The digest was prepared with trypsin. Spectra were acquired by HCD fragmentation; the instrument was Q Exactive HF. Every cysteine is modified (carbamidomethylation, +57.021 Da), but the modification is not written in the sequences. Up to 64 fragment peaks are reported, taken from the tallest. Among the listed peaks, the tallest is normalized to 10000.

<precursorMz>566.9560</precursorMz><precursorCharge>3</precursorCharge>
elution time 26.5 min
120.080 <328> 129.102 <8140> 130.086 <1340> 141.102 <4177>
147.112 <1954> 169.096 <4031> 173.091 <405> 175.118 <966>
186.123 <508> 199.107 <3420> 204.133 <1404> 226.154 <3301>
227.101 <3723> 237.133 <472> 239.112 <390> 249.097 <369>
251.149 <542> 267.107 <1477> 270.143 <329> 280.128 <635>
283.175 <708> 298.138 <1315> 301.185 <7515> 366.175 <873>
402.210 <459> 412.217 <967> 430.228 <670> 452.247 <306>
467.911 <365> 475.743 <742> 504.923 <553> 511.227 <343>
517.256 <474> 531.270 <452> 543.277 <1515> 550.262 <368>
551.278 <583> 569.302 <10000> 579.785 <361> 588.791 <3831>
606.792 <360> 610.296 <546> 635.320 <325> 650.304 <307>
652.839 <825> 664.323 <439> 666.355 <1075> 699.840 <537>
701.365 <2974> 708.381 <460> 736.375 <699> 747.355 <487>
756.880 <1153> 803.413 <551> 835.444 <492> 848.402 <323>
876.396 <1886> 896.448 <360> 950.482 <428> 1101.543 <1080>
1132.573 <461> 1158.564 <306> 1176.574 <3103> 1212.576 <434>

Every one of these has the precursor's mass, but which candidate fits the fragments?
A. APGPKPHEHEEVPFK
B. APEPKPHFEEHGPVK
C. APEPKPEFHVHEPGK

APEPKPEFHVHEPGK, listed as C.

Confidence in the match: 99%
Peak assignments:
120.080,imm(F)
129.102,y1-H2O
130.086,y1-NH3
141.102,a2
147.112,y1
169.096,b2
186.123,y2-H2O
199.107,int. PE-CO
204.133,y2
226.154,int. PK
227.101,int. PE
237.133,int. HV
239.112,int. HE-CO
249.097,int. HE-H2O
267.107,int. HE
270.143,a3
280.128,b3-H2O
283.175,y3-H2O
298.138,b3
301.185,y3
366.175,int. VHE
402.210,y7++
412.217,y4-H2O
430.228,y4
452.247,int. PEPK
467.911,y12+++
475.743,y8++
511.227,int. PEFH
517.256,b9++
543.277,y14+++
550.262,y5-NH3
579.785,y10-H2O++
588.791,y10++
610.296,int. PEFHV
635.320,b11++
652.839,y11++
666.355,y6
699.840,b12++
701.365,y12++
736.375,int. PKPEFH
747.355,int. PEFHVH
756.880,y13-H2O++
803.413,y7
896.448,b8
950.482,y8
1132.573,b10
1158.564,y10-H2O
1176.574,y10